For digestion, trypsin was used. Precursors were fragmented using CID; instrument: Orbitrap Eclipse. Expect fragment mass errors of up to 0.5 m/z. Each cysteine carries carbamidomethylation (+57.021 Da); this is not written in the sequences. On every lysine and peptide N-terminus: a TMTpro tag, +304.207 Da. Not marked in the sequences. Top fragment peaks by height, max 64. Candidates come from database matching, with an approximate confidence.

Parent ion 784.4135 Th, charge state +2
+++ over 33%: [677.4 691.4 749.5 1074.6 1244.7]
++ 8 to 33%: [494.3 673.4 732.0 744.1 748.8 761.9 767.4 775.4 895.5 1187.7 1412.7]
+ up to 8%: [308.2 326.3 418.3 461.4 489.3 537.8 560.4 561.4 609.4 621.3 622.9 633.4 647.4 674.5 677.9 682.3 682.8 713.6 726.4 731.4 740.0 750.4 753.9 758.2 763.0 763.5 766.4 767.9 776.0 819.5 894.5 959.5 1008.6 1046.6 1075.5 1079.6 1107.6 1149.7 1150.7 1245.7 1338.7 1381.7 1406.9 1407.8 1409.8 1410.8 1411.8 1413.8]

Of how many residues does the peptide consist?
The peptide is 12 residues long.

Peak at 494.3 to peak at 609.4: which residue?
For a gap of 115.1, the match is aspartate (D), with residue mass 115.0.

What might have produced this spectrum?
GVCQPLDLGHPA - 0.99

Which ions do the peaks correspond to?
b2: 461.4
y5: 494.3
y6: 609.4
b3: 621.3
b10 2+: 691.4
b4-H2O: 731.4
b4: 749.5
b4 iso1: 750.4
precursor-H2O 2+: 775.4
y8: 819.5
b6: 959.5
a7: 1046.6
b7: 1074.6
b7 iso1: 1075.5
y10: 1107.6
b8: 1187.7
b9: 1244.7
b9 iso1: 1245.7
b10: 1381.7